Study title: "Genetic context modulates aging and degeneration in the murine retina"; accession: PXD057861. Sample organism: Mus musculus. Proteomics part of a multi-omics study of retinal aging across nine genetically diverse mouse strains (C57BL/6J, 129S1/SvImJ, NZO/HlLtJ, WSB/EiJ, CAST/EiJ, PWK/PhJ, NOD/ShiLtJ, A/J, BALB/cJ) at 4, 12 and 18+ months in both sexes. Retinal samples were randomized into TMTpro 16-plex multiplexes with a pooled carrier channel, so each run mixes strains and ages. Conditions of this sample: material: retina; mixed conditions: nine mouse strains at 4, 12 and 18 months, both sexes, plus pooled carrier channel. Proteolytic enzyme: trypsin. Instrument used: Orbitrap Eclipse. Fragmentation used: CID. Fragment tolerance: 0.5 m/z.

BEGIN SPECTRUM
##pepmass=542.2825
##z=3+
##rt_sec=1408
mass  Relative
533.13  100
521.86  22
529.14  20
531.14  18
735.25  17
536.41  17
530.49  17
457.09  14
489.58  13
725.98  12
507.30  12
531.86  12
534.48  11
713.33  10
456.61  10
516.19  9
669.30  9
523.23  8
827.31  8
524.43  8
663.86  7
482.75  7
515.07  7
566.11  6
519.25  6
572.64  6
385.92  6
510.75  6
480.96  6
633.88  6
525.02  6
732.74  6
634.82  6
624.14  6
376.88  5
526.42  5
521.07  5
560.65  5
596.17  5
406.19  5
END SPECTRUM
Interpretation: [TMTpro]-EVQHNC[Carbamidomethyl]QLHR
Estimated probability: 0.98
Competing matches: n/a
Molecular formula: C61[13C]7H110N22[15N]2O20S; Monoisotopic mass: 1623.8224 Da; Protein: PTB domain-containing engulfment adapter protein 1 (Gulp1, Q8K2A1); Protein's organism: Mus musculus; Measured neutral mass: 1623.826 Da; Residues whose order the peaks leave open: E1-V2, C6-H9
Fragment annotation: b2 (533.13) | b5++ (457.09) | b9++ (725.98) | y5 (713.33) | y6 (827.31) | y7++ (482.75) | a1 (406.19)